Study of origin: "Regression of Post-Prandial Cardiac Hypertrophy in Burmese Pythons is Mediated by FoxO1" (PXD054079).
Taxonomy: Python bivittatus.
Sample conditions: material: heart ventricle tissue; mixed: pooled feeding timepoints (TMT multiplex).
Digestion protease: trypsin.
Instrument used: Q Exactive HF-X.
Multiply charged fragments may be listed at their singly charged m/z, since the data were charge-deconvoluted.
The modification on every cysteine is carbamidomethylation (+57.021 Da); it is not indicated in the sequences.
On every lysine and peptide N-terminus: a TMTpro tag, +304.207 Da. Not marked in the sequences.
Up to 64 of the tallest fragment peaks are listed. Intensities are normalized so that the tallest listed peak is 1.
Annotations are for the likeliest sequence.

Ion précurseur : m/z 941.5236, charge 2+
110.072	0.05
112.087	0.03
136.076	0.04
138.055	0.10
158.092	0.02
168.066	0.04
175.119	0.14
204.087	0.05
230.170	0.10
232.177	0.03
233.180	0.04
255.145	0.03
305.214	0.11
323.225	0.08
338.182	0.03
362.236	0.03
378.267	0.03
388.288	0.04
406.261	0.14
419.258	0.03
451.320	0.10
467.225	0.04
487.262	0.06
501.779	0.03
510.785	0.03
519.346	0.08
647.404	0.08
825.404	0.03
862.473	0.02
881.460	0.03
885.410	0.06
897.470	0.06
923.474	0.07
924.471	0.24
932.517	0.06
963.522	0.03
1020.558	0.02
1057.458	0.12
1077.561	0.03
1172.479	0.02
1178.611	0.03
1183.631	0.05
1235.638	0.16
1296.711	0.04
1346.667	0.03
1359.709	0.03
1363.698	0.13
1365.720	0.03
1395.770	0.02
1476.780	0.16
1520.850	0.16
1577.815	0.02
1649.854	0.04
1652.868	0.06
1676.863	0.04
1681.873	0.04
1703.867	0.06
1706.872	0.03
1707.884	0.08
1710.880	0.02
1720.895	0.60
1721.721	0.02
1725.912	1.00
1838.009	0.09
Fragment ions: 175.119 = y1; 487.262 = y5; 862.473 = y8; 963.522 = y9; 1077.561 = y10; 1178.611 = y11; 1235.638 = y12; 1363.698 = y13; 1476.780 = y14; 406.261 = b1; 519.346 = b2; 647.404 = b3; 1020.558 = b7; 1183.631 = b8; 1296.711 = b9; 1395.770 = b10; 158.092 = y1-NH3; 255.145 = y2-NH3; 1346.667 = y13-NH3; 378.267 = a1; 932.517 = precursor-H2O^2; 112.087 = imm. R-NH3; 136.076 = imm. Y; 305.214 = intact tag
First choice: TLQGTNTYLVGTGPR (confidence 0.99)
PTMs: only the fixed ones; Protein: Endoribonuclease LACTB2 (LACTB2, A0A9F5IY47); Measured neutral mass: 1881.033 Da; Specificity: one end was not made by the enzyme